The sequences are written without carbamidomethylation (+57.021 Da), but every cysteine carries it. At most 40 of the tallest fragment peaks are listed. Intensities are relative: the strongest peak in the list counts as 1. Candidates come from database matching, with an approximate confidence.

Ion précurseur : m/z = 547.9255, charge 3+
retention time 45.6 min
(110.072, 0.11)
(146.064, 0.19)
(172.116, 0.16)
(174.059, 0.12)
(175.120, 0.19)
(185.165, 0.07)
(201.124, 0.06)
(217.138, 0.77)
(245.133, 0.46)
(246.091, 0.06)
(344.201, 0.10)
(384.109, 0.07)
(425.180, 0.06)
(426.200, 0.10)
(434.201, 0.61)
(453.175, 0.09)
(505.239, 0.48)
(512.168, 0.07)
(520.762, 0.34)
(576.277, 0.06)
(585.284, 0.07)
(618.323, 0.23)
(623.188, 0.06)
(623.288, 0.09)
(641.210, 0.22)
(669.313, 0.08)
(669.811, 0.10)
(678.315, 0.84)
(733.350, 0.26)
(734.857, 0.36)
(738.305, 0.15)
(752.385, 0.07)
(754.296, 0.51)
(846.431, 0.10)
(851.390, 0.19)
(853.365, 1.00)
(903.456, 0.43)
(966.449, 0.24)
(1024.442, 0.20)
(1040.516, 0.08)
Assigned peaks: y13++ 678.315; y4+ 434.201; y5+ 505.239; y9+ 903.456; y14++ 734.857; y10++ 520.762; y7+ 733.350; y6+ 618.323; b9+ 1024.442; y1+ 175.120; a1+ 146.064; b1+ 174.059; H immonium 110.072; y13-H2O++ M+1 669.811; y8+ 846.431; int GEEH 453.175; y13-H2O++ 669.313; y10+ 1040.516; y11++ 585.284; y11-H2O++ 576.277
Best candidate: [Acetyl]-MIGEEHGIDLAGSDR
Chance of being right: 99%
Other possibilities: none
Formula: C67H108N20O26S
Calculated mass: 1640.7464 Da
Precursor mass error: +5.0 ppm
Bond coverage: 11 of 14
Taxon: Homo sapiens
Order not shown by the fragments: G3-E4, G12-D14

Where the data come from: Sample organism: Homo sapiens. The fragments were produced by HCD.